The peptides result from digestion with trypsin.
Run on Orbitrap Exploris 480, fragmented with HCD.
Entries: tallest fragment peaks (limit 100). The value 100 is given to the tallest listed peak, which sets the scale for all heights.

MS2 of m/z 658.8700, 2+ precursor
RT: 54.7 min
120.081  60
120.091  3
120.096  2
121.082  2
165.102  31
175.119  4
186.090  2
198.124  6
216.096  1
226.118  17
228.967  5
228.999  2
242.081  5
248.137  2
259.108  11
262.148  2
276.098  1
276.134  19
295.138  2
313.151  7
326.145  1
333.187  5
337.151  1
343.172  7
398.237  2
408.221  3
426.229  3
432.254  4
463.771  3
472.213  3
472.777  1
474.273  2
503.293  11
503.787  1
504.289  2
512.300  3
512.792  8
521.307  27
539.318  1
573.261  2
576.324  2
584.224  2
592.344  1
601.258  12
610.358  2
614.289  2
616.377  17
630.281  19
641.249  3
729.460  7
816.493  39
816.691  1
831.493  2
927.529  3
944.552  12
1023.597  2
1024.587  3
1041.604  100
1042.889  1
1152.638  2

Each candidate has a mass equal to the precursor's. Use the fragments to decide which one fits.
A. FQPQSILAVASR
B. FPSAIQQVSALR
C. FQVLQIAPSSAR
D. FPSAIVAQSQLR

A, i.e. FQPQSILAVASR.

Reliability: very strong
Assigned peaks:
y1 175.12
y2 262.15
y3 333.19
y4 432.25
y5 503.29
y6 616.38
y7 729.46
y8 816.49
y9 944.55
y9^2+ 472.78
y10 1041.60
y10^2+ 521.31
b2 276.13
y9-NH3 927.53
y9-H2O^2+ 463.77
y10-H2O 1023.60
y10-H2O^2+ 512.30
y10-NH3^2+ 512.79
y11-NH3 1152.64
y11-H2O^2+ 576.32
b2-NH3 259.11
a2 248.14
int(QP-CO) 198.12
int(QS) 216.10
int(QP) 226.12
int(PQS-H2O) 295.14
int(PQS) 313.15
int(PQSIL) 539.32
int(PQSILA) 610.36
immonium F 120.08
immonium F isotope 121.08